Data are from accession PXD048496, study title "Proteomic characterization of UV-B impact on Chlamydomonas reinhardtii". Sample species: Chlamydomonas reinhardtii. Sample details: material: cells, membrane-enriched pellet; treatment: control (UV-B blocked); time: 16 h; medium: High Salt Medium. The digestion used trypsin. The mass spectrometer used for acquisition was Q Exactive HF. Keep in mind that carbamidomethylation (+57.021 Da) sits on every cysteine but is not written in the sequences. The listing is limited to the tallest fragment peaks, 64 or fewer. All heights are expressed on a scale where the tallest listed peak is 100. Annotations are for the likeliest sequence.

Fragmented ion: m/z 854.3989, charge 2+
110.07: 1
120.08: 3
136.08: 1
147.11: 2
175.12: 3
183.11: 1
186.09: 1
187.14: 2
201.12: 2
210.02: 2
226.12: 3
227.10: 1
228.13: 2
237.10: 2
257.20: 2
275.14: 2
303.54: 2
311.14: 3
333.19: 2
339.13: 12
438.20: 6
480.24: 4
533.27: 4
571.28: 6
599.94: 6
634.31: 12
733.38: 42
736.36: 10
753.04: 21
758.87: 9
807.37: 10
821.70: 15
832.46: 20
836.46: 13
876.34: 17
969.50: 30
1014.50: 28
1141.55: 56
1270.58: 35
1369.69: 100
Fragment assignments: 175.12 y1+; 333.19 y3+; 533.27 y5+; 634.31 y6+; 733.38 y7+; 832.46 y8+; 969.50 y9+; 1141.55 y11+; 571.28 y11++; 1270.58 y12+; 1369.69 y13+; 758.87 y14++; 339.13 b2+; 438.20 b3+; 876.34 b7+; 311.14 a2+; 183.11 internal-VT-H2O; 201.12 internal-VT; 110.07 imm. H; 120.08 imm. F; 136.08 imm. Y
Matches: {"(fo)-YFVEGDHVVTAEASR": "very likely, 90%"}
PTMs: formylation on the N-terminus | Matched intensity: 74% | Bonds covered: 11 of 14 | Protein match: NADH-ubiquinone oxidoreductase chain 3 (CHLRE_08g378900v5, Q6V502) | Order not shown by the fragments: G5-D6, A11-E12, A13-S14